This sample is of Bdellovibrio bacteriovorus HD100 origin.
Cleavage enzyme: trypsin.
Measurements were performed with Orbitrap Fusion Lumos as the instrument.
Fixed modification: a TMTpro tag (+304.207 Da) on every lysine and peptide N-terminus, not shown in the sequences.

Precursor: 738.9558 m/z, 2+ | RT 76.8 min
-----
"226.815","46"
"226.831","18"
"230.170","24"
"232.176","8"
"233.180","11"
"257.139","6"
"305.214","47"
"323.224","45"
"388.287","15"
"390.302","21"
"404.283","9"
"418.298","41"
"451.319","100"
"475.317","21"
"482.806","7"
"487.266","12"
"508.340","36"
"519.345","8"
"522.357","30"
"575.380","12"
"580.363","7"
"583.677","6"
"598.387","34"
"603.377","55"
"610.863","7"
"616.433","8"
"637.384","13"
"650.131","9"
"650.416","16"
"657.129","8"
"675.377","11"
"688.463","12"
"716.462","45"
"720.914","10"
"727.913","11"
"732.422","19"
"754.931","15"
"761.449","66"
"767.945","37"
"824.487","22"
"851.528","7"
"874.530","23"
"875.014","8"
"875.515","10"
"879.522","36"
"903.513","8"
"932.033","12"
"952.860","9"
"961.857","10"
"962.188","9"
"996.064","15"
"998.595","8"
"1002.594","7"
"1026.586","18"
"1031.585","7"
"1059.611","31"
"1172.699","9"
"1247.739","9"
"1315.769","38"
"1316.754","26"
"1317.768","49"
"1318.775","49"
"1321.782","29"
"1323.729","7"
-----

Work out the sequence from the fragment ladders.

A neutral mass of 1475.897 Da follows from the precursor at m/z 738.9558 with charge 2+.

Series: y; read from: C-terminus; start: water plus a proton (19.018):
y1 451.319: +432.301 = K(+304.21)
y2 598.387: +147.068 = F
y3 761.449: +163.062 = Y
y4 874.530: +113.081 = L/I
y5 1002.594: +128.064 = Q
y6 1059.611: +57.017 = G
Taking the last y ion from MH+ leaves 417.29 = L/I with the terminal +304.21

With a proton (1.007) as the starting point, the b ladder from the N-terminus reads:
b1 418.298: +417.291 = L/I with the terminal +304.21
b2 475.317: +57.019 = G
b3 603.377: +128.060 = Q
b4 716.462: +113.085 = L/I
b5 879.522: +163.060 = Y
b6 1026.586: +147.064 = F
What is left from the last b ion to MH+ less water: 432.31 = K(+304.21)

Match = LGQIYFK, mass (calc.) = 1475.900 Da. The steps do not tell L from I, so the letters chosen there are not shown by the ladders.

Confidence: 0.99
Peak identities: 451.319 [y1+] | 761.449 [y3+] | 603.377 [b3+] | 305.214 [intact tag] | 716.462 [b4+] | 418.298 [b1+] | 879.522 [b5+] | 598.387 [y2+] | 1059.611 [y6+] | 874.530 [y4+] | 475.317 [b2+] | 390.302 [a1+] | 1026.586 [b6+] | 575.380 [a3+] | 688.463 [a4+] | 998.595 [a6+] | 851.528 [a5+] | 1002.594 [y5+]